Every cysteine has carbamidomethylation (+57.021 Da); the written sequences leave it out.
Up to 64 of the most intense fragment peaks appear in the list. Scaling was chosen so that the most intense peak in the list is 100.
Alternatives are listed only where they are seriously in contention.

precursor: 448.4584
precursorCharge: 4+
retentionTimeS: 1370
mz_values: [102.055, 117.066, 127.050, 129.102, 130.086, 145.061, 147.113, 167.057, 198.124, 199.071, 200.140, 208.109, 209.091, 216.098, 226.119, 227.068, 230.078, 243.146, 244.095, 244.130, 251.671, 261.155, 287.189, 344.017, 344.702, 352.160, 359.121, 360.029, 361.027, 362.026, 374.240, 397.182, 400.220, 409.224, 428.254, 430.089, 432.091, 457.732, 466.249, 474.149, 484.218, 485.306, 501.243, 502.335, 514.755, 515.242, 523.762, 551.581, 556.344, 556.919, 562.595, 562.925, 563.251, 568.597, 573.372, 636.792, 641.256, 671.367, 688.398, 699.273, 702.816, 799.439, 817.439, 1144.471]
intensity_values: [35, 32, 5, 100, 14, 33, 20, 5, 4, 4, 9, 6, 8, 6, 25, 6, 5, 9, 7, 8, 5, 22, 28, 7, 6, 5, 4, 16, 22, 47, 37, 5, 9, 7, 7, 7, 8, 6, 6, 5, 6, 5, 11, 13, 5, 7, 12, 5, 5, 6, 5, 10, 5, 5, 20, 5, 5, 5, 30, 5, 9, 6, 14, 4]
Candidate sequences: {"SGNKNEDN[Deamidated]NEDAKLNK": "moderate, 75%", "SGNKNEDNN[Deamidated]EDAKLNK": "very weak, 15%", "SGNKN[Deamidated]EDNNEDAKLNK": "very weak, 5%"}
Source protein: Mitochondrial inner membrane m-AAA protease component YTA12 (YTA12, P40341)
Marked peaks (top candidate): 129.102 y1-H2O, 374.240 y3, 102.055 immonium E, 145.061 b2, 117.066 a2, 688.398 y6, 287.189 y5^2, 261.155 y2, 147.113 y1, 573.372 y5, 817.439 y7, 130.086 y1-NH3, 502.335 y4, 523.762 y9^2, 501.243 b5, 200.140 internal AK, 400.220 y7-H2O^2, 243.146 y2-H2O, 702.816 y12^2, 244.130 y2-NH3, 409.224 y7^2, 244.095 internal NE, 515.242 y9-NH3^2, 466.249 y8^2, 216.098 internal NE-CO, 484.218 b5-NH3, 344.702 y6^2, 457.732 y8-NH3^2, 127.050 b2-H2O, 230.078 internal N[Deamidated]N, 671.367 y6-NH3, 251.671 y4^2, 514.755 y9-H2O^2, 636.792 y11-H2O^2, 485.306 y4-NH3, 568.597 y15^3, 556.344 y5-NH3, 474.149 internal NEDN[Deamidated], 359.121 internal NED

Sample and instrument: Organism(s): Saccharomyces cerevisiae. The sample: material: mitochondria. Peptides were produced with trypsin as the protease. Acquired on Orbitrap Exploris 480.